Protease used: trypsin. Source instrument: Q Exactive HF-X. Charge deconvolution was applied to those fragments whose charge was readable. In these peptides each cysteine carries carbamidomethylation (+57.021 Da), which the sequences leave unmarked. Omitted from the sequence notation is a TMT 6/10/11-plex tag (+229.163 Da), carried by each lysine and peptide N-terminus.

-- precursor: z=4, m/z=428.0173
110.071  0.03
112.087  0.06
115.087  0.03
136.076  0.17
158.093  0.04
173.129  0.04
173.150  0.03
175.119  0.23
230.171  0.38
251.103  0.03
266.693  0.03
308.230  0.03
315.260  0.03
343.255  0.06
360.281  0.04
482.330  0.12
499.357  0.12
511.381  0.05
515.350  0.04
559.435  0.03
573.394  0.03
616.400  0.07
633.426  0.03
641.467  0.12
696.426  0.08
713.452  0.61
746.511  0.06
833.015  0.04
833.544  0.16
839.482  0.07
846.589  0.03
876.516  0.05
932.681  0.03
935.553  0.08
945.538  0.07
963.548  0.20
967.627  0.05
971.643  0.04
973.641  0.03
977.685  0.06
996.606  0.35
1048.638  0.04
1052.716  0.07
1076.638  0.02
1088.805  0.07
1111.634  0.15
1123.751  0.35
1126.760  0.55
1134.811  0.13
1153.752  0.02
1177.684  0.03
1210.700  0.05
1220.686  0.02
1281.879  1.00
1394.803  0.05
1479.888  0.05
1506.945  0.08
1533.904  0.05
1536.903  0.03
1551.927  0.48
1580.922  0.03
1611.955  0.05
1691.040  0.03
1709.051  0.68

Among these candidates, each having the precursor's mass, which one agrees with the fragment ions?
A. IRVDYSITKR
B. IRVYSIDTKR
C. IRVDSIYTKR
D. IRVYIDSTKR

(A)
Matched b and y fragment ions: 15 for A, 9 for B, 11 for C and 9 for D.

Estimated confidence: 99%
Peak assignments:
- immonium R-17, 112.087
- immonium Y, 136.076
- y1-17, 158.093
- y1, 175.119
- whole tag, 230.171
- y2(2+), 266.693
- a1, 315.260
- b1, 343.255
- b2-17, 482.330
- b2, 499.357
- y2-17, 515.350
- y3-17, 616.400
- y3, 633.426
- b4-17, 696.426
- b4, 713.452
- y4, 746.511
- y5, 833.544
- b5, 876.516
- a6, 935.553
- b6-18, 945.538
- b6, 963.548
- y6, 996.606
- a7, 1048.638
- b7, 1076.638
- y7, 1111.634
- b8, 1177.684
- y8, 1210.700
- precursor, 1709.051